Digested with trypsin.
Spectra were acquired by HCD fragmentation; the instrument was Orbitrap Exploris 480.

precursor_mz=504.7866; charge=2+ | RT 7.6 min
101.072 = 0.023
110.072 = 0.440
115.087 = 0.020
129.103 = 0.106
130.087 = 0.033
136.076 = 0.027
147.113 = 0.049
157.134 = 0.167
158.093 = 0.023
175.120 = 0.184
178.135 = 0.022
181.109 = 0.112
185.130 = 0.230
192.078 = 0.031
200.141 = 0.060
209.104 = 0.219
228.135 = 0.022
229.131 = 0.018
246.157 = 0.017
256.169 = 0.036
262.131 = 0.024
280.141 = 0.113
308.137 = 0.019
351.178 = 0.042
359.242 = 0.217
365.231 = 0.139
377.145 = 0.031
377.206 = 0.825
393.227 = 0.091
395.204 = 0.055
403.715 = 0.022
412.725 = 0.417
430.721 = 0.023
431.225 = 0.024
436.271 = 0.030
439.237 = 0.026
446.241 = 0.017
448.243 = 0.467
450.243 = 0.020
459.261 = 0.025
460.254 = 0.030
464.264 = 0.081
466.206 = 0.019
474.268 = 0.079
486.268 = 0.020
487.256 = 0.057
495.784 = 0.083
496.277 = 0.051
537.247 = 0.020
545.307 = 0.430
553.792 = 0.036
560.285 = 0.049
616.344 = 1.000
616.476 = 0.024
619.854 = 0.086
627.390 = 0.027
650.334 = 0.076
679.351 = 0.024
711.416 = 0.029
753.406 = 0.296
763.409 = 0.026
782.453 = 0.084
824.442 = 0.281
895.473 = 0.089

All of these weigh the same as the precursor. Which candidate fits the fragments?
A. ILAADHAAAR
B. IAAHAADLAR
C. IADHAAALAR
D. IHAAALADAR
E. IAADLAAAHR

Candidate B. Counting the matched b and y ions gives 5 for A, 18 for B, 10 for C, 9 for D and 9 for E.

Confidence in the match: 99%
What each peak is:
616.344: y6
377.206: y7++
448.243: y9++
110.072: immonium H
545.307: y5
412.725: y8++
753.406: y7
824.442: y8
185.130: b2
209.104: AH internal
359.242: y3
175.120: y1
157.134: a2
365.231: a4
280.141: AAH internal
181.109: AH-CO internal
393.227: b4
895.473: y9
495.784: p-H2O++
464.264: b5
474.268: y4
650.334: b7
496.277: p-NH3++
351.178: AAHA internal
256.169: b3
436.271: a5
439.237: y9-H2O++
763.409: b8
158.093: y1-NH3
403.715: y8-H2O++
229.131: y2-NH3
246.157: y2